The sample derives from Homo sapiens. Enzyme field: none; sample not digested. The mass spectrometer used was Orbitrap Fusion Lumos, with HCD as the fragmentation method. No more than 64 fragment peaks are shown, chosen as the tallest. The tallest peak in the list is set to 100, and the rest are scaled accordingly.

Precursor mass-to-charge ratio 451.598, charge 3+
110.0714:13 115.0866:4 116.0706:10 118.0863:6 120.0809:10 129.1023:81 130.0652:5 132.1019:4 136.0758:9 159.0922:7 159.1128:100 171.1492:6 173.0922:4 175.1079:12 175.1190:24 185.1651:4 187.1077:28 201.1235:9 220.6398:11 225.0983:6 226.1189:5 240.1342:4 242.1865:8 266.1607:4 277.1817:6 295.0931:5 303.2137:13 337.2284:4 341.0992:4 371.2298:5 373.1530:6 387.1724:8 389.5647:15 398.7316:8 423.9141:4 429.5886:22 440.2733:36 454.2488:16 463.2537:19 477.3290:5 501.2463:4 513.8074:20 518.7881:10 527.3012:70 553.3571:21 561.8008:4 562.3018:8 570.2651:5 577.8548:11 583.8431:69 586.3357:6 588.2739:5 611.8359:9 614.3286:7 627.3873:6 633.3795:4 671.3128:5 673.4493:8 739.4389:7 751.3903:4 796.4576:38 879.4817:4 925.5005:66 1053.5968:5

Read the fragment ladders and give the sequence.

Given a precursor m/z of 451.598 and a charge of 3+, the neutral mass equals 1351.772 Da.

Reading from the C-terminal end, the y series starts at water plus a proton (19.018):
y1 175.1190: +156.1012 = R
y2 303.2137: +128.0947 = K
y3 440.2733: +137.0596 = H
y4 553.3571: +113.0838 = L/I
y5 739.4389: +186.0818 = W
y6 796.4576: +57.0187 = G
y7 925.5005: +129.0429 = E
y8 1053.5968: +128.0963 = K
End of the y ladder to MH+: 299.18 = a gap consistent with L/I + W

Together the steps give {299.18}KEGWLHKR, with each open stretch written as its mass. Leu and Ile weigh the same, so both are written L.

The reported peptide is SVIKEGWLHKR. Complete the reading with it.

Gap 299.18 -> SVI (299.185)
Whole peptide: calculated 1351.772 Da, measured 1351.772.

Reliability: 99%
Labelled peaks:
110.0714,H immonium
159.0922,W immonium
159.1128,a2
175.1190,y1
187.1077,b2
220.6398,y3^2
242.1865,IK internal
266.1607,HK internal
277.1817,y4^2
303.2137,y2
371.2298,IKE internal
373.1530,EGW internal
389.5647,y9^3
398.7316,y6^2
440.2733,y3
454.2488,y7-H2O^2
463.2537,y7^2
501.2463,KEGW internal
518.7881,y8-NH3^2
527.3012,y8^2
553.3571,y4
583.8431,y9^2
633.3795,y10^2
739.4389,y5
796.4576,y6
925.5005,y7
1053.5968,y8